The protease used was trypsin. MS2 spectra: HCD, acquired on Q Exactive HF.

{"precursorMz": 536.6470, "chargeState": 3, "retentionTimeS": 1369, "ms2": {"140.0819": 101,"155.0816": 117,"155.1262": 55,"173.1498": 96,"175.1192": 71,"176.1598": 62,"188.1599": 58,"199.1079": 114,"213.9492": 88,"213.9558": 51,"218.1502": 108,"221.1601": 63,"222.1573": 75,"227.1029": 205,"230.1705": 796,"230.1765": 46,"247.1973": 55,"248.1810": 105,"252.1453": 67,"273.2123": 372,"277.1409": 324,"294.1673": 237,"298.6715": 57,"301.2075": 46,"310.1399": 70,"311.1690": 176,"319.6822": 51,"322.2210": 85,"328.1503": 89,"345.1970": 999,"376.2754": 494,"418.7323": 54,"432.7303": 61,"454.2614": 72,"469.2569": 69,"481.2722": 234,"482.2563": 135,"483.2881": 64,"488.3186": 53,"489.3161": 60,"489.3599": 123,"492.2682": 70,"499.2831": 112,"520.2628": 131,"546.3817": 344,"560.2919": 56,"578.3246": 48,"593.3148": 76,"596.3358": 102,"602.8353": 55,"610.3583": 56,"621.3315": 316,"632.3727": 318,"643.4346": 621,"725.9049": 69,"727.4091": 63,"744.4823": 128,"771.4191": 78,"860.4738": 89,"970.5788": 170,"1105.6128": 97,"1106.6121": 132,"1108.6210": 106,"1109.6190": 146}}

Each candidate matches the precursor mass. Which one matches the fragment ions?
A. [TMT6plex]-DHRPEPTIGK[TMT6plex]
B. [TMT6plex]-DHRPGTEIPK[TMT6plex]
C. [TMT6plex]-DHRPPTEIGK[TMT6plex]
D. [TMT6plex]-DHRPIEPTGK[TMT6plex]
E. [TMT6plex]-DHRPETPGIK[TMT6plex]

Candidate E, [TMT6plex]-DHRPETPGIK[TMT6plex].

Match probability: 99%
Marked peaks: int. PG 155.0816; int. TP 199.1079; int. PE 227.1029; cleaved tag 230.1705; int. HR 294.1673; int. PET-18 310.1399; b3-17^2 311.1690; b3^2 319.6822; y4^2 322.2210; int. PET 328.1503; b1 345.1970; y1 376.2754; b5^2 432.7303; a2 454.2614; b2 482.2563; y2 489.3599; int. HRPE 520.2628; y3 546.3817; b8^2 560.2919; a3 610.3583; b3-17 621.3315; y9^2 632.3727; y4 643.4346; y5 744.4823; y7 970.5788